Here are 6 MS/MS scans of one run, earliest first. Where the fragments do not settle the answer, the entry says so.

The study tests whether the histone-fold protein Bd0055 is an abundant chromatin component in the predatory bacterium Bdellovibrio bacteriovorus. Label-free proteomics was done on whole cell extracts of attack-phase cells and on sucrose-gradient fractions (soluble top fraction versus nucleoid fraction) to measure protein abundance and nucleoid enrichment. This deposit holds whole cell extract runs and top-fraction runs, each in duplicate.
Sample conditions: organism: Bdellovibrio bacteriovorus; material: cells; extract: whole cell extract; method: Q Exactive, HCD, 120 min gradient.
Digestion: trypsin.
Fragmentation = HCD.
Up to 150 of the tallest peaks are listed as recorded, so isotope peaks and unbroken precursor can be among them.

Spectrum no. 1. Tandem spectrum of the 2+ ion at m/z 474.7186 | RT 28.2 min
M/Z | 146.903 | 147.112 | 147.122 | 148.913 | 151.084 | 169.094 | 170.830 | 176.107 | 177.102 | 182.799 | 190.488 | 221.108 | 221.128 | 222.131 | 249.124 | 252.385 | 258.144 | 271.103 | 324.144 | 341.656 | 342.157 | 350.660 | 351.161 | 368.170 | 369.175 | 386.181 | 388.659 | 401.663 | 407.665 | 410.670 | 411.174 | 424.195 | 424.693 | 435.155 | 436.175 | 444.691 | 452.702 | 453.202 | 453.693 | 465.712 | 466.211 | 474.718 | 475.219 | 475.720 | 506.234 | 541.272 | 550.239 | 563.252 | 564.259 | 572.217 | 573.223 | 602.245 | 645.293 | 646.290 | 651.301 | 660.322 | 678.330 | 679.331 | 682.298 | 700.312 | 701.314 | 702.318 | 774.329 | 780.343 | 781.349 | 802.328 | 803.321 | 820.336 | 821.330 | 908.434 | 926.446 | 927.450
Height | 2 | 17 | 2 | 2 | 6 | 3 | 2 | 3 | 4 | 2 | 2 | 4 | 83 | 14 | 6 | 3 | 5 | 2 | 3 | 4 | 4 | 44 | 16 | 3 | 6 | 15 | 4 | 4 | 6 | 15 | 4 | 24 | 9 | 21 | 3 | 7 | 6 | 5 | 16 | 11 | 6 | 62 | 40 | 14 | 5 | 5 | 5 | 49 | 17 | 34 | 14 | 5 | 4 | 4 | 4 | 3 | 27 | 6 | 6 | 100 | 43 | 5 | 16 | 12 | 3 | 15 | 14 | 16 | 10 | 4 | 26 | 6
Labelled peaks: 147.11 (y1), 369.18 (y3), 506.23 (y4), 563.25 (y5), 700.31 (y6), 350.66 (y6++), 424.20 (y7++), 249.12 (b2), 386.18 (b3), 651.30 (b6), 802.33 (b7), 401.66 (b7++), 351.16 (y3-H2O), 682.30 (y6-H2O), 341.66 (y6-H2O++), 368.17 (b3-H2O), 221.13 (a2), 774.33 (a7), 465.71 (prec-H2O++), 474.72 (prec++), 342.16 (FHG internal), 222.13 (a2 isotope), 424.69 (y7++ isotope), 466.21 (prec-H2O++ isotope), 475.22 (prec++ isotope), 475.72 (prec++ 2nd isotope), 564.26 (y5 isotope), 701.31 (y6 isotope), 702.32 (y6 2nd isotope)
Assignment: TFHGHAEK and a sodium ion in place of a proton (+21.982 Da), position not fixed by the fragments (90%)

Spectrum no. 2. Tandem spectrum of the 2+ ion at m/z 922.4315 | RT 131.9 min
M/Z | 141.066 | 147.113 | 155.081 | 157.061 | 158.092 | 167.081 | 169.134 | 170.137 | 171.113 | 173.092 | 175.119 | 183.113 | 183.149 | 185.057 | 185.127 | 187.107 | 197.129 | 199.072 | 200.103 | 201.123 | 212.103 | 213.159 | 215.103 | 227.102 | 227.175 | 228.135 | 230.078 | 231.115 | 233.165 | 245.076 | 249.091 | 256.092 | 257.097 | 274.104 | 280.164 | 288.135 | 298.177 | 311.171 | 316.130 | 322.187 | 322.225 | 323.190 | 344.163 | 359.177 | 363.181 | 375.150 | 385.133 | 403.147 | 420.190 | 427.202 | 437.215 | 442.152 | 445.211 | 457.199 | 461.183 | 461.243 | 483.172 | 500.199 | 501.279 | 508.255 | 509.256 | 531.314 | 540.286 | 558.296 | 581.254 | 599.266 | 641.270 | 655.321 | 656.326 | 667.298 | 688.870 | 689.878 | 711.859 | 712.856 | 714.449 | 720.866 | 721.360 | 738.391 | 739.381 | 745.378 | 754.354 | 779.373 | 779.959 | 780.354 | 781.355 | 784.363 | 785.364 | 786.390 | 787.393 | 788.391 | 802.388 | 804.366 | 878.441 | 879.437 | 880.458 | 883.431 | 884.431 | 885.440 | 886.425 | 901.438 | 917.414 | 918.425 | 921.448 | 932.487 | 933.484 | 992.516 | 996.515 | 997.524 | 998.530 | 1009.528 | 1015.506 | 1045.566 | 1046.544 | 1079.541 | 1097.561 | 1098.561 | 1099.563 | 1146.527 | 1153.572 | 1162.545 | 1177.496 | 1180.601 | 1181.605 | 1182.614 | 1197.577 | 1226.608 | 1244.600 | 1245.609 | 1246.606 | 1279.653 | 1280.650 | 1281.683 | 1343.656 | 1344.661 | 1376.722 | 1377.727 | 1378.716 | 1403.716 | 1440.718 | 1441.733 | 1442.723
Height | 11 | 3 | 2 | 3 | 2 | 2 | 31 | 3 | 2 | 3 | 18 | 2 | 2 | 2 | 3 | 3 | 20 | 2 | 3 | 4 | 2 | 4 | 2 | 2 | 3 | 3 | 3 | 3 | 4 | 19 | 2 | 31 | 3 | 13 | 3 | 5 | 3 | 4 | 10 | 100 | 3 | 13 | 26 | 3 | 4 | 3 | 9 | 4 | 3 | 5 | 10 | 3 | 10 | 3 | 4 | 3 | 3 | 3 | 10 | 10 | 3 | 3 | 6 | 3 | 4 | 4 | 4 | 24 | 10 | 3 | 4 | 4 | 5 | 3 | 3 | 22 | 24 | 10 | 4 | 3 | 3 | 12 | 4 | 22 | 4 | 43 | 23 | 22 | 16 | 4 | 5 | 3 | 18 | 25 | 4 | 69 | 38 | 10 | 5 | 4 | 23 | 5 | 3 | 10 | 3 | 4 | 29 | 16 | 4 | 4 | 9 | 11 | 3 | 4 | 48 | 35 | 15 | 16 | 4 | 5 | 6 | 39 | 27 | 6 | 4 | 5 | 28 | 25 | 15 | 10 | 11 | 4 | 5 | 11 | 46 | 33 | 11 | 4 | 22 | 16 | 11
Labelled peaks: 175.12 (y1), 322.19 (y2), 437.22 (y3), 508.26 (y4), 655.32 (y5), 784.36 (y6), 883.43 (y7), 996.52 (y8), 1097.56 (y9), 1244.60 (y10), 1343.66 (y11), 1440.72 (y12), 720.87 (y12++), 274.10 (b3), 403.15 (b4), 500.20 (b5), 599.27 (b6), 158.09 (y1-NH3), 420.19 (y3-NH3), 540.29 (y9-H2O++), 1180.60 (y10-CH4SO), 1376.72 (y12-CH4SO), 711.86 (y12-H2O++), 141.07 (b2-H2O), 256.09 (b3-H2O), 385.13 (b4-H2O), 581.25 (b6-H2O), 375.15 (a4), 169.13 (PV-CO internal), 197.13 (PV internal), 213.16 (IV internal), 227.10 (EP internal), 245.08 (DE internal), 249.09 (M[+15.9949]T internal), 344.16 (PVM[+15.9949] internal), 445.21 (PVM[+15.9949]T internal), 461.24 (VM[+15.9949]TI internal), 558.30 (PVM[+15.9949]TI internal), 170.14 (PV-CO internal isotope), 257.10 (b3-H2O isotope), 323.19 (y2 isotope), 509.26 (y4 isotope), 656.33 (y5 isotope), 785.36 (y6 isotope), 884.43 (y7 isotope), 885.44 (y7 2nd isotope), 997.52 (y8 isotope), 998.53 (y8 2nd isotope), 1098.56 (y9 isotope), 1099.56 (y9 2nd isotope), 1181.61 (y10-CH4SO isotope), 1182.61 (y10-CH4SO 2nd isotope), 1245.61 (y10 isotope), 1246.61 (y10 2nd isotope), 1344.66 (y11 isotope), 1377.73 (y12-CH4SO isotope), 1441.73 (y12 isotope)
Assignment: GTDEPVM[+15.9949]TIVEFADFR selected as M+1 (99%)
PTMs: oxidation on M7
Formula: C81H123N19O28S
Matched intensity: 67%
Residues whose order the peaks leave open: G1-D3

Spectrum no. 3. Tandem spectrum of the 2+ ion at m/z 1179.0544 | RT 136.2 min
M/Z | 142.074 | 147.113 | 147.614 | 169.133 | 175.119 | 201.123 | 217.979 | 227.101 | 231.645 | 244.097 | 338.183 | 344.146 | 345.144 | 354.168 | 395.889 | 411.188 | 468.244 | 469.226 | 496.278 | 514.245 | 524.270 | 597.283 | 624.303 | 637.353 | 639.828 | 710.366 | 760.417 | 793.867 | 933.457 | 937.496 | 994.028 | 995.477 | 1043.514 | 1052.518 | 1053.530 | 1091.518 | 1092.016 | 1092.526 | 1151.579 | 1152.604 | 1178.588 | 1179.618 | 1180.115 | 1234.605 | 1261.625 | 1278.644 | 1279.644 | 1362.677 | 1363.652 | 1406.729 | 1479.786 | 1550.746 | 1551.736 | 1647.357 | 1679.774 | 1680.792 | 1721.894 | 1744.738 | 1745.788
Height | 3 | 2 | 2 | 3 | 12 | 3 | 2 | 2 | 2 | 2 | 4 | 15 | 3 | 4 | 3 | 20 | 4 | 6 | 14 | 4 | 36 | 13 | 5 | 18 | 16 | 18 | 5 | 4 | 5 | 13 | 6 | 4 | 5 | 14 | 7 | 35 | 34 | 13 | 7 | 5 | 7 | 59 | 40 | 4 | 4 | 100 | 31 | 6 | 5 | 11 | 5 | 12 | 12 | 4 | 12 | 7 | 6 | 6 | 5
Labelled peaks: 175.12 (y1), 338.18 (y2), 469.23 (y3), 597.28 (y4), 710.37 (y5), 937.50 (y7), 1052.52 (y8), 1151.58 (y9), 344.15 (b3), 514.25 (b5), 1550.75 (y13-CH4SO), 201.12 (a2), 1053.53 (y8 isotope), 1551.74 (y13-CH4SO isotope)
Assignment: LDDIGVEGM[+15.9949]QMVDQVIQMYR selected as M+1 (70%); alternatively LDDIGVEGMQM[+15.9949]VDQVIQMYR selected as M+1 (30%)
Same sequence; the site is what is uncertain.

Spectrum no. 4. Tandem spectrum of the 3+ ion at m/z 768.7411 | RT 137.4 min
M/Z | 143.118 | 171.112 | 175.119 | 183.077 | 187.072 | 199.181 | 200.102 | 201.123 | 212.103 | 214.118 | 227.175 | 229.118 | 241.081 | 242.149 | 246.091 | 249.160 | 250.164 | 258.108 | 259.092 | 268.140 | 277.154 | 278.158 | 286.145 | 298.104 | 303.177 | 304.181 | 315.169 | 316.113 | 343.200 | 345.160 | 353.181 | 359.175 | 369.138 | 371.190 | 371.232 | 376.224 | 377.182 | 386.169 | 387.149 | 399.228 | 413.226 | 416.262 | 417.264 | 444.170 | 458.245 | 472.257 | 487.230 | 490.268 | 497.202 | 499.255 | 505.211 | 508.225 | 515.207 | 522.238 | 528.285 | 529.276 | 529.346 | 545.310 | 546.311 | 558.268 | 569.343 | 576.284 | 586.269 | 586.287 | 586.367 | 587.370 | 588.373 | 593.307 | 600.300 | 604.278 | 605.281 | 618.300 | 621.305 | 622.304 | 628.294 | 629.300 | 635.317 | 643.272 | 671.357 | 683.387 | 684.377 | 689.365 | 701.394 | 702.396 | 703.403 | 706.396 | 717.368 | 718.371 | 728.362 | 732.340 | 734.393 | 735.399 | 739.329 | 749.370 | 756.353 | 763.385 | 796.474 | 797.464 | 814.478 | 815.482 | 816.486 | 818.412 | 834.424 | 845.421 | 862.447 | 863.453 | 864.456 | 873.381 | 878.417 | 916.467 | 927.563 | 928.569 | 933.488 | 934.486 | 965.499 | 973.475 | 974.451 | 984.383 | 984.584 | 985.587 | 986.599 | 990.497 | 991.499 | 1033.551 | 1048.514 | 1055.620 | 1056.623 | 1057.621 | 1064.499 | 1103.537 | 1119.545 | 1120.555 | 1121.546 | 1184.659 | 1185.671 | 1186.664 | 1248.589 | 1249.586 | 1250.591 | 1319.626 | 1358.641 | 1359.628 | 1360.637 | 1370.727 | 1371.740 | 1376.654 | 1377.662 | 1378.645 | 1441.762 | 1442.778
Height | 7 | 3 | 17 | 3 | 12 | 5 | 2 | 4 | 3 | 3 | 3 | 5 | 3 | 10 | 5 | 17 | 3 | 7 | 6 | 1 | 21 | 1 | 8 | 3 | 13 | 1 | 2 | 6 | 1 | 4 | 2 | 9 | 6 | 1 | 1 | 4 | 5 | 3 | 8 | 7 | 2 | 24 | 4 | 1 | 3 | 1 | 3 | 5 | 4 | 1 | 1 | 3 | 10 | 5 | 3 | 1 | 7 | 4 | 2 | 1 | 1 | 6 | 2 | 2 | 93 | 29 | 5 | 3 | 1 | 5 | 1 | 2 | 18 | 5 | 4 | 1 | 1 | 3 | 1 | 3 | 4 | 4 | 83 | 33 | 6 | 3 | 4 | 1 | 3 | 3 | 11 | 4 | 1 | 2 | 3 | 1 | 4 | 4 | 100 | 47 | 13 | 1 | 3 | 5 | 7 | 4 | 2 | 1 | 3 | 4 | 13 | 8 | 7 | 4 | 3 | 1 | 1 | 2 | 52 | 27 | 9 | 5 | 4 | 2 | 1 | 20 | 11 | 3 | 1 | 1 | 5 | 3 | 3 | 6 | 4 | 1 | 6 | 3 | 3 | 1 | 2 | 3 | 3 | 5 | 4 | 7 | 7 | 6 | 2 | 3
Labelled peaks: 175.12 (y1), 303.18 (y2), 416.26 (y3), 529.35 (y4), 586.37 (y5), 701.39 (y6), 814.48 (y7), 927.56 (y8), 984.58 (y9), 1055.62 (y10), 1184.66 (y11), 1370.73 (y13), 1441.76 (y14), 277.15 (b2), 376.22 (b3), 490.27 (b4), 621.31 (b5), 734.39 (b6), 862.45 (b7), 933.49 (b8), 1119.55 (b10), 1248.59 (b11), 1319.63 (b12), 1376.65 (b13), 569.34 (y5-NH3), 683.39 (y6-H2O), 796.47 (y7-H2O), 472.26 (b4-H2O), 604.28 (b5-NH3), 717.37 (b6-NH3), 845.42 (b7-NH3), 916.47 (b8-NH3), 973.48 (b9-NH3), 1358.64 (b13-H2O), 1359.63 (b13-NH3), 249.16 (a2), 593.31 (a5), 706.40 (a6), 143.12 (GI-CO internal), 171.11 (GI internal), 187.07 (GE internal), 199.18 (IL-CO internal), 200.10 (QA internal), 201.12 (LD-CO internal), 214.12 (VN internal), 227.18 (IL internal), 229.12 (LD internal), 241.08 (EE-H2O internal), 242.15 (IQ internal), 246.09 (NM internal), 258.11 (AGE internal), 259.09 (EE internal), 298.10 (GEE-H2O internal), 316.11 (GEE internal), 345.16 (VNM internal), 359.18 (NMI internal), 371.19 (EAGI internal), 377.18 (YVN internal), 386.17 (QAGE internal), 387.15 (AGEE internal), 458.25 (VNMI internal), 487.23 (NMIQ internal), 508.23 (YVNM internal), 250.16 (a2 isotope), 278.16 (b2 isotope), 304.18 (y2 isotope), 417.26 (y3 isotope), 587.37 (y5 isotope), 588.37 (y5 2nd isotope), 605.28 (b5-NH3 isotope), 622.30 (b5 isotope), 702.40 (y6 isotope), 703.40 (y6 2nd isotope), 718.37 (b6-NH3 isotope), 735.40 (b6 isotope), 815.48 (y7 isotope), 816.49 (y7 2nd isotope), 863.45 (b7 isotope), 864.46 (b7 2nd isotope), 928.57 (y8 isotope), 934.49 (b8 isotope), 985.59 (y9 isotope), 986.60 (y9 2nd isotope), 1056.62 (y10 isotope), 1057.62 (y10 2nd isotope), 1120.56 (b10 isotope), 1185.67 (y11 isotope), 1186.66 (y11 2nd isotope), 1249.59 (b11 isotope), 1250.59 (b11 2nd isotope), 1360.64 (b13-NH3 isotope), 1371.74 (y13 isotope), 1377.66 (b13 isotope), 1442.78 (y14 isotope)
Assignment: LYVNMIQAGEEAGILDGILQR selected as M+1 (99%)
PTMs: none
Formula: C101H167N27O32S
Matched intensity: 86%
Residues whose order the peaks leave open: L1-Y2, G9-E10

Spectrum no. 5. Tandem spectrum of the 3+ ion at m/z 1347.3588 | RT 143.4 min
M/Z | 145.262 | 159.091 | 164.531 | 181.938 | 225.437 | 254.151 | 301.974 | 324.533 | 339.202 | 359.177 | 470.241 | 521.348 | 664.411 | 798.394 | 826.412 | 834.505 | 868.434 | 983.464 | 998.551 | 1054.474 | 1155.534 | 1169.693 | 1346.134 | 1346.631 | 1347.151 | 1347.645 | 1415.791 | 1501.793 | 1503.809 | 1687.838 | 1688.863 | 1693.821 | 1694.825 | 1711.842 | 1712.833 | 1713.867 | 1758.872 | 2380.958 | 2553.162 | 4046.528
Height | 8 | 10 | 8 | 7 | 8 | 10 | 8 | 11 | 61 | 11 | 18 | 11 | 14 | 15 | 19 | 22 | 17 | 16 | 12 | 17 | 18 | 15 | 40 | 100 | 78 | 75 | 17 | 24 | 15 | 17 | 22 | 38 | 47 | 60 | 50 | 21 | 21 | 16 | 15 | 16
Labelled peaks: 664.41 (y6), 834.51 (y8), 1501.79 (y15), 1687.84 (y17), 1758.87 (y18), 868.43 (b8), 983.46 (b9), 1054.47 (b10), 1155.53 (b11), 1711.84 (b16), 798.39 (b15-NH3++), 1693.82 (b16-H2O), 1694.83 (b16-NH3), 339.20 (PLQ internal), 359.18 (QMV internal), 470.24 (PLQM internal), 159.09 (imm. W), 1712.83 (b16 isotope)
Assignment: AHEGFNLVDATWGLTVPLQMVAGESSSATAYGLGAYIIK selected as M+2 (90%)
PTMs: none
Formula: C183H281N45O56S
Matched intensity: 47%
Residues whose order the peaks leave open: A1-V8, W12-V16, P17-V21, G23-E24, S25-Y31, G32-L33, G34-K39

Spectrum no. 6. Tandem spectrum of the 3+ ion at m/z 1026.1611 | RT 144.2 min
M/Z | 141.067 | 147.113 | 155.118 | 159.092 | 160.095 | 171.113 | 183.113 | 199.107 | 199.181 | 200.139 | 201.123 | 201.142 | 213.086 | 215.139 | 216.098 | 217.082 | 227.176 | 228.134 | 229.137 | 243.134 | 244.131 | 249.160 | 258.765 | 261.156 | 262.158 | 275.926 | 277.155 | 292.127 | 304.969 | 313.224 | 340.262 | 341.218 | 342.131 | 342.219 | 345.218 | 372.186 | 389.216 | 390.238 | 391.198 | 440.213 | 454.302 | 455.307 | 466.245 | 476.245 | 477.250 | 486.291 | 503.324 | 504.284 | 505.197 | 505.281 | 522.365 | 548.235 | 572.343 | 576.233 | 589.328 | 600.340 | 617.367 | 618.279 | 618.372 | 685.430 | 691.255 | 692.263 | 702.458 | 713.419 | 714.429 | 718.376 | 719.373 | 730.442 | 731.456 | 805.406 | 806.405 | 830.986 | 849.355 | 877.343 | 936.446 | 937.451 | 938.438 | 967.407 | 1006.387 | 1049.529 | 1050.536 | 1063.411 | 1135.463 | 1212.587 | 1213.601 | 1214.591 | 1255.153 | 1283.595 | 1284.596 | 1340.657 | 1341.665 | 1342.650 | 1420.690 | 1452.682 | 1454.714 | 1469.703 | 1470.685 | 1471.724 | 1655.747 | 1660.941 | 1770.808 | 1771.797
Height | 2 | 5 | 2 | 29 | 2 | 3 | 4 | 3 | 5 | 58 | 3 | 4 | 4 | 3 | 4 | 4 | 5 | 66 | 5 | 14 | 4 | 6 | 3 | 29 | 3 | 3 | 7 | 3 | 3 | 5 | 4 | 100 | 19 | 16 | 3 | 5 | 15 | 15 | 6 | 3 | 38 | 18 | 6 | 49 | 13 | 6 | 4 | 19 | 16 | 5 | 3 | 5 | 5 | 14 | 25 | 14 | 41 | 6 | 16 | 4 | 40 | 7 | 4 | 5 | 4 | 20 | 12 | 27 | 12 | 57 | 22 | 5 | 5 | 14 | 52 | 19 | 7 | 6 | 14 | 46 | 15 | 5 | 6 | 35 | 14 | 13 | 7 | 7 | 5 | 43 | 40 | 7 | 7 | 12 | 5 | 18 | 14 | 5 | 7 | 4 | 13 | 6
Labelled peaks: 147.11 (y1), 261.16 (y2), 389.22 (y3), 476.25 (y4), 589.33 (y5), 718.38 (y6), 805.41 (y7), 936.45 (y8), 1049.53 (y9), 1212.59 (y10), 1340.66 (y12), 1469.70 (y13), 1655.75 (y14), 1770.81 (y15), 228.13 (b2), 341.22 (b3), 454.30 (b4), 617.37 (b5), 730.44 (b6), 1420.69 (b12), 244.13 (y2-NH3), 372.19 (y3-NH3), 1452.68 (y13-NH3), 600.34 (b5-NH3), 713.42 (b6-NH3), 200.14 (a2), 313.22 (a3), 702.46 (a6), 183.11 (LS-H2O internal), 199.18 (IL-CO internal), 201.12 (LS internal), 213.09 (PD internal), 215.14 (EL-CO internal), 216.10 (SQ internal), 217.08 (SE internal), 227.18 (IL internal), 243.13 (EL internal), 249.16 (IY-CO internal), 277.16 (IY internal), 292.13 (GAY internal), 340.26 (ILI internal), 342.13 (PDE internal), 390.24 (LIY internal), 503.32 (ILIY internal), 505.20 (PDEY internal), 576.23 (PDEYA internal), 691.26 (PDEYAD internal), 159.09 (imm. W), 160.10 (imm. W isotope), 201.14 (a2 isotope), 229.14 (b2 isotope), 262.16 (y2 isotope), 342.22 (b3 isotope), 455.31 (b4 isotope), 477.25 (y4 isotope), 618.37 (b5 isotope), 692.26 (PDEYAD internal isotope), 714.43 (b6-NH3 isotope), 719.37 (y6 isotope), 806.41 (y7 isotope), 937.45 (y8 isotope), 1050.54 (y9 isotope), 1213.60 (y10 isotope), 1341.67 (y12 isotope), 1771.80 (y15 isotope)
Assignment: NILIYLPDEYADWEGAYLMSELSQNK selected as M+1 (99%)
PTMs: none
Formula: C140H207N31O45S
Matched intensity: 84%
Residues whose order the peaks leave open: N1-I2, P7-A11, G15-A16